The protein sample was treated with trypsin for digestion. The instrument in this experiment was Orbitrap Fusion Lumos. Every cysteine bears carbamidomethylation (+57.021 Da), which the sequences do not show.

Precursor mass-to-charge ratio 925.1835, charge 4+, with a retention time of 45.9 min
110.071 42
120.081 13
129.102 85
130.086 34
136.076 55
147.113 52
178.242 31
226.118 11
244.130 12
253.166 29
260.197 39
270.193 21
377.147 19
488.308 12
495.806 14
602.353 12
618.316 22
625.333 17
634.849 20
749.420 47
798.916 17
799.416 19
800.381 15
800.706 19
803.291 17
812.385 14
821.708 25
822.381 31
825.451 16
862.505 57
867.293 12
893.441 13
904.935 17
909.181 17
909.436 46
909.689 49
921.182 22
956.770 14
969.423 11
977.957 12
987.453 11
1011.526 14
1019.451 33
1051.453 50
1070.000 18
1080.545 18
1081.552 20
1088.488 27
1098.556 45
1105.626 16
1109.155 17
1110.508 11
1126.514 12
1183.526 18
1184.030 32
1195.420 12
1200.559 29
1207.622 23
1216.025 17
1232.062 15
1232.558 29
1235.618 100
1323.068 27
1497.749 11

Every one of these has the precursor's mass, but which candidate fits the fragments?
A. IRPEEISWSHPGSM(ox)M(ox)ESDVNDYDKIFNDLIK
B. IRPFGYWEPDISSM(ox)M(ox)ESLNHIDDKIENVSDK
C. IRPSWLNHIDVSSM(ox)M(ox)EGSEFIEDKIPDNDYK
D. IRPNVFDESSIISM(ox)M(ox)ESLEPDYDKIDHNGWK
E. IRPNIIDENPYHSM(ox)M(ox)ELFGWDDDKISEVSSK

A fits best. Looking at matched b and y ions, we get 25 for A, 2 for B, 2 for C, 2 for D and 3 for E.

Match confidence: near certain, 99%
Peak annotations: 110.071 (imm(H)) | 120.081 (imm(F)) | 129.102 (y1-H2O) | 130.086 (y1-NH3) | 136.076 (imm(Y)) | 147.113 (y1) | 244.130 (int(DK)) | 253.166 (b2-NH3) | 260.197 (y2) | 270.193 (b2) | 377.147 (int(FND)) | 488.308 (y4) | 495.806 (y8++) | 602.353 (y5) | 618.316 (b10++) | 625.333 (b5) | 634.849 (y10++) | 749.420 (y6) | 798.916 (y13++) | 799.416 (y13++ 13C) | 812.385 (b14++) | 821.708 (y21+++) | 825.451 (b7) | 862.505 (y7) | 909.181 (prec-CH4SO++++) | 909.436 (prec-CH4SO++++ 13C) | 909.689 (prec-CH4SO++++ 13C2) | 987.453 (y25+++) | 1011.526 (b8) | 1051.453 (b18++) | 1080.545 (b9-H2O) | 1081.552 (b9-H2O 13C) | 1098.556 (b9) | 1105.626 (y9) | 1109.155 (b28+++) | 1183.526 (y20++) | 1184.030 (y20++ 13C) | 1207.622 (a10) | 1232.062 (y21++) | 1232.558 (y21++ 13C) | 1235.618 (b10) | 1497.749 (y12)